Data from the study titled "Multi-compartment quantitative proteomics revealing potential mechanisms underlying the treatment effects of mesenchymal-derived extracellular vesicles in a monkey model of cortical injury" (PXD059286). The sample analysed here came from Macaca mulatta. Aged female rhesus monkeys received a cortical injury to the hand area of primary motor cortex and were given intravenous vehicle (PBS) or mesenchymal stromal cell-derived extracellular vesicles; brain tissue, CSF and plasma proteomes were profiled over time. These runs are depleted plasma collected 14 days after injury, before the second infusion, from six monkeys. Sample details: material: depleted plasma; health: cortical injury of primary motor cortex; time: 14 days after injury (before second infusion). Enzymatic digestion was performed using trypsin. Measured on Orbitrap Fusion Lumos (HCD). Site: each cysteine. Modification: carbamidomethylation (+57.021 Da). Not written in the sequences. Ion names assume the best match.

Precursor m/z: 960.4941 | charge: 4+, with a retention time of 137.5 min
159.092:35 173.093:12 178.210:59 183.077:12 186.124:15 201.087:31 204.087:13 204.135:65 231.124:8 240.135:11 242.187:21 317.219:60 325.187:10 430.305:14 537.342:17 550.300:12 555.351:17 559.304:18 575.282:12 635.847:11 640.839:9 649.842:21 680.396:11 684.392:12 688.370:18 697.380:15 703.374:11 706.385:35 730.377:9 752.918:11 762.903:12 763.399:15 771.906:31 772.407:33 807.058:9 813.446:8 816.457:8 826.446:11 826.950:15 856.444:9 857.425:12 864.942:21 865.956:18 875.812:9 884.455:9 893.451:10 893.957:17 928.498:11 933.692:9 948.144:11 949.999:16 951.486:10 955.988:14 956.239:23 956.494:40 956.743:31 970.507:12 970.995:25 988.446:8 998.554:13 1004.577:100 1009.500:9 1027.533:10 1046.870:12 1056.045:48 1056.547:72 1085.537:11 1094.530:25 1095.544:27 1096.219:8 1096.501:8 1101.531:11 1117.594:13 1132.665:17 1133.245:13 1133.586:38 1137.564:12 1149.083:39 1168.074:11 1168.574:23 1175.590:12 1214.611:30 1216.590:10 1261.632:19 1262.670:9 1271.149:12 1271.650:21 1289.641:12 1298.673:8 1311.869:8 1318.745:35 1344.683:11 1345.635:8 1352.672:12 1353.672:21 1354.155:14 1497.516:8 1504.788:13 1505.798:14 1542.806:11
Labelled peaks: y2 at 204.135, y3 at 317.219, y4 at 430.305, y6 at 680.396, y9 at 1004.577, y10 at 1132.665, y12 at 1318.745, y13^2 at 752.918, y14^2 at 826.446, y17^2 at 970.995, y18^2 at 1027.533, y19^2 at 1056.045, y20^2 at 1149.083, y21^2 at 1214.611, y22^2 at 1271.149, y23^2 at 1352.672, y26^3 at 1009.500, y28^3 at 1095.544, y29^3 at 1133.245, b2 at 201.087, b5 at 555.351, b6 at 684.392, b7 at 813.446, b9 at 998.554, b11 at 1298.673, b11^2 at 649.842, b12^2 at 706.385, b13 at 1542.806, b13^2 at 771.906, b14^2 at 864.942, b15^2 at 893.451, b16^2 at 949.999, b19^2 at 1094.530, b20^2 at 1168.074, b22^2 at 1289.641, b23^2 at 1354.155, y2-18 at 186.124, b2-18 at 183.077, b5-18 at 537.342, b10-18 at 1117.594, b10-18^2 at 559.304, b11-18^2 at 640.839, b12-18^2 at 697.380, b13-18^2 at 762.903, b13-17^2 at 763.399, b14-17^2 at 856.444, b15-18^2 at 884.455, b19-18^2 at 1085.537, b23-17^2 at 1345.635, a2 at 173.093, precursor-18^4 at 955.988, precursor-17^4 at 956.239, internal-LK at 242.187, internal-PNL at 325.187, internal-PNLSY at 575.282, internal-PNLSYI at 688.370, Imm-W at 159.092, b13^2 isotope at 772.407, y14^2 isotope at 826.950, b15^2 isotope at 893.957, precursor-17^4 isotope at 956.494, precursor-17^4 2nd isotope at 956.743, y19^2 isotope at 1056.547, y29^3 isotope at 1133.586, b20^2 isotope at 1168.574, y22^2 isotope at 1271.650
Assignment: EALKLEEGKHYLMWGLSSDFWGEKPNLSYIIGK
Probability: 99%
Mods: none; Monoisotopic mass: 3837.9440 Da; Share of listed intensity explained: 77%; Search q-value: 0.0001; Order not fixed by the main ion series: E1-A2, L3-K4, G8-K9, S17-D19, P25-L27, S28-Y29, G32-K33